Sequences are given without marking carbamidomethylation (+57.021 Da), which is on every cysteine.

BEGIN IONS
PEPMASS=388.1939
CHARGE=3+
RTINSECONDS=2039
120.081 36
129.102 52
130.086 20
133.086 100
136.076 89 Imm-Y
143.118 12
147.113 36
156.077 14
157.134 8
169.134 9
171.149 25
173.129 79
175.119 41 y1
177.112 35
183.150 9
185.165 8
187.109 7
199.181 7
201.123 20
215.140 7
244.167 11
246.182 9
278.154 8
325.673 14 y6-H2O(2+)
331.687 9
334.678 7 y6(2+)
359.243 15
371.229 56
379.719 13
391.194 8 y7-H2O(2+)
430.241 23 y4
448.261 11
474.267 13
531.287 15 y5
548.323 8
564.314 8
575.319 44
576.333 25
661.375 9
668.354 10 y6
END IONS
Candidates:
1. YSIMHTPSAR 70%
2. something else 30%
Measured neutral mass: 1161.560 Da

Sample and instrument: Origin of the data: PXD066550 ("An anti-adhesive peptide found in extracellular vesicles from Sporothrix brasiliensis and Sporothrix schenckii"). The sample was prepared from Sporothrix sp. Proteolysis: trypsin. Instrument: Orbitrap Exploris 480; fragmentation: HCD.